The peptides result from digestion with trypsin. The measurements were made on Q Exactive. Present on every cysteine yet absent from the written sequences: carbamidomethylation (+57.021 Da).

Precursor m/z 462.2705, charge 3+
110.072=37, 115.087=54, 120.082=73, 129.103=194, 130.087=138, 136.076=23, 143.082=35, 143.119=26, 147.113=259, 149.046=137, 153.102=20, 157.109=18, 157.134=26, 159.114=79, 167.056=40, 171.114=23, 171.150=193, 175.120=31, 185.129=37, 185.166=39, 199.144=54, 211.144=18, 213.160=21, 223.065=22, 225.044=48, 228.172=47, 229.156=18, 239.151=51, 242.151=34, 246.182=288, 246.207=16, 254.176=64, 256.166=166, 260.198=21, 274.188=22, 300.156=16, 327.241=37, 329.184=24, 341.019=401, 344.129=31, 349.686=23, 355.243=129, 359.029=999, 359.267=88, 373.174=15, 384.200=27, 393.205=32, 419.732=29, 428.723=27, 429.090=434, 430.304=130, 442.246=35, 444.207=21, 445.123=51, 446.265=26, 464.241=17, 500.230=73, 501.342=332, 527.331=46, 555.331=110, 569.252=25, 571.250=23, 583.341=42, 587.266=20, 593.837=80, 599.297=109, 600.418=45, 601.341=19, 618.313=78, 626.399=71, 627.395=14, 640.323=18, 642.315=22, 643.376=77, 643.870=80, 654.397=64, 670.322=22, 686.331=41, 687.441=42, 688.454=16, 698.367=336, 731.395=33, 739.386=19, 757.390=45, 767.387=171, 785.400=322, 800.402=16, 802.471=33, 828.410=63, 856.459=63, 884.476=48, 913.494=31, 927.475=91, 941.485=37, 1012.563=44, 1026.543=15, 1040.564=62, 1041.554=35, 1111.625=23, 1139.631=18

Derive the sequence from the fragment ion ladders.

Precursor (3+) at m/z 462.2705: neutral mass 1383.790 Da.

The y series goes from the C-terminus, and its starting value is water plus a proton (19.018):
y1 147.113: +128.095 = K
y2 246.182: +99.069 = V
y3 359.267: +113.085 = L/I
y4 430.304: +71.037 = A
y5 501.342: +71.038 = A
y 687.441: +186.099 = a gap consistent with W, or S + V
y 802.471: +115.030 = D
How far from the last y ion to MH+? 582.33 = a gap, left open

b series | from N-terminus | start H+ (1.007):
b2 199.144: +198.137 = perhaps V + V
b3 355.243: +156.099 = R
b5 583.341: +228.098 = a gap consistent with D + L/I, or E + V, or M + P, or N + N
b6 698.367: +115.026 = D
b7 785.400: +87.033 = S
b8 884.476: +99.076 = V
b10 1026.543: +142.067 = perhaps A + A
b11 1139.631: +113.088 = L/I
Going from the last b ion to the whole peptide (MH+ minus water): 227.16 = a gap consistent with A + R, or K + V

Partial sequence: <gap 198.137>R<gap 228.098>DSVAALVK. L = Leu or Ile.

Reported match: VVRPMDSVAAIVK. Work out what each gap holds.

VV accounts for the 198.137 gap (calc. 198.137).
PM accounts for the 228.098 gap (calc. 228.093).
Whole peptide: calculated 1383.791 Da, measured 1383.790.

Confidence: 0.99
Annotated peaks: y(1)-H2O = 129.103 | y(1)-NH3 = 130.087 | y(1) = 147.113 | a(2) = 171.150 | b(2) = 199.144 | y(2)-H2O = 228.172 | y(2)-NH3 = 229.156 | internal VAA = 242.151 | y(2) = 246.182 | internal AAI = 256.166 | internal SVAA = 329.184 | internal PMD = 344.129 | b(6)++ = 349.686 | b(3) = 355.243 | y(3) = 359.267 | internal DSVA = 373.174 | b(7)-H2O++ = 384.200 | b(7)++ = 393.205 | y(4) = 430.304 | internal RPMD = 500.230 | y(5) = 501.342 | b(5) = 583.341 | y(11)++ = 593.837 | y(12)++ = 643.376 | y(7) = 687.441 | b(6) = 698.367 | b(7)-H2O = 767.387 | b(7) = 785.400 | y(8) = 802.471 | b(8) = 884.476 | y(10)-H2O = 1012.563 | b(10) = 1026.543 | b(11) = 1139.631